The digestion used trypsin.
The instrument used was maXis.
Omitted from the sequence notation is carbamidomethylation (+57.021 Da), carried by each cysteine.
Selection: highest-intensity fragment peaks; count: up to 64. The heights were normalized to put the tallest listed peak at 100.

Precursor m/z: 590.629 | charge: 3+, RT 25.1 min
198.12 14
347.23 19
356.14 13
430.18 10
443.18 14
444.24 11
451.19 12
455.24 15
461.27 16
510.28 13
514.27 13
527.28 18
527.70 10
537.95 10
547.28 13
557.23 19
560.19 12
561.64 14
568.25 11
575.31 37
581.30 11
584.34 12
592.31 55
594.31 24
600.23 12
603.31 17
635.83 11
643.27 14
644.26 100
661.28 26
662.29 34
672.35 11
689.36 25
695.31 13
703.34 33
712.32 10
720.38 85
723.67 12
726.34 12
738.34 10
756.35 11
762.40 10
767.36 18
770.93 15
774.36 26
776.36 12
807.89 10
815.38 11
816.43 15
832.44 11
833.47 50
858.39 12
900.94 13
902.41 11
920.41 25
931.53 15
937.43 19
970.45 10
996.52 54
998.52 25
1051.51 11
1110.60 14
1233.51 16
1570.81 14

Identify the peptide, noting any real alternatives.
DDSKNTLYLQMNSLK
Confidence: 0.99

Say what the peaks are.
ion	m/z
y3	347.23
y4-NH3	444.24
y4	461.27
y5	592.31
b6-H2O	643.27
b6-NH3	644.26
b6	661.28
y6-NH3	703.34
y6	720.38
b7-H2O	756.35
b7	774.36
y7-NH3	816.43
y7	833.47
b8-NH3	920.41
b8	937.43
y8	996.52